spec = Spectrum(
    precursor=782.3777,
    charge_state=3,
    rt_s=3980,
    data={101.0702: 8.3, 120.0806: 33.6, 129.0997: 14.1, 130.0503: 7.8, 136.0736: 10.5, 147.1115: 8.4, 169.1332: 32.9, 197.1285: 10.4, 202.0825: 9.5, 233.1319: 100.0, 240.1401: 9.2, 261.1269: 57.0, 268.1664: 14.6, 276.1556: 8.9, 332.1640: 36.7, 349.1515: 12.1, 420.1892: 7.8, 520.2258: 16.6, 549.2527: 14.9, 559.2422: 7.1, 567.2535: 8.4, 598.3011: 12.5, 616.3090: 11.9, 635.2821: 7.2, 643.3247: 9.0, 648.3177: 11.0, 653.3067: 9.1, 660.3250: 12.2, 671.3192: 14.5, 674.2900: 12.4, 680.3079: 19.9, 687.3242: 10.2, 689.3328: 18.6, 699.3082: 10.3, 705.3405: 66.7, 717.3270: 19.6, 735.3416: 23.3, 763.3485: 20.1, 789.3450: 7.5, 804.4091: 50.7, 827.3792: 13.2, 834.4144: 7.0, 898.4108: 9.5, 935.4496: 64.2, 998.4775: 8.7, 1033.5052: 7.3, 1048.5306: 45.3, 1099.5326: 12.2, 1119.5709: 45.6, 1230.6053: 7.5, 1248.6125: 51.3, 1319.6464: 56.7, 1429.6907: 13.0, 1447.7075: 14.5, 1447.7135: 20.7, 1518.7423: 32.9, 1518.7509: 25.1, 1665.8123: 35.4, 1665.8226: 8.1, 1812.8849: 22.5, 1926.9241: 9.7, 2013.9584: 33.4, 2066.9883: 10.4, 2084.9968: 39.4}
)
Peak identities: 101.0702 = imm Q, 120.0806 = imm F, 147.1115 = y1+, 197.1285 = b2-CH4SO+, 202.0825 = internal SN, 233.1319 = a2+, 261.1269 = b2+, 268.1664 = b3-CH4SO+, 276.1556 = y2+, 332.1640 = b3+, 349.1515 = internal SNF, 420.1892 = internal ASNF, 520.2258 = y4+, 616.3090 = b6-CH4SO+, 648.3177 = y5+, 660.3250 = y12++, 680.3079 = b6+, 687.3242 = y6-H2O+, 705.3405 = y6+, 804.4091 = y7+, 827.3792 = b7+, 834.4144 = b8-CH4SO+, 898.4108 = b8+, 935.4496 = y8+, 998.4775 = y18-H2O++, 1033.5052 = b10-CH4SO+, 1048.5306 = y9+, 1099.5326 = y20++, 1119.5709 = y10+, 1230.6053 = y11-H2O+, 1248.6125 = y11+, 1319.6464 = y12+, 1429.6907 = y13-H2O+, 1447.7075 = y13+, 1518.7509 = y14+, 1665.8123 = y15+, 1812.8849 = y16+, 1926.9241 = y17+, 2013.9584 = y18+, 2066.9883 = y19-H2O+, 2084.9968 = y19+
First choice: M(+15.99)LASNFFAQAEALMVGKDEEK, probability 99%
Matched intensity: 76% | Backbone bonds with an ion: 19 of 20 | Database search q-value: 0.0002 | Neutral mass: 2344.111 Da

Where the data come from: Digested with trypsin.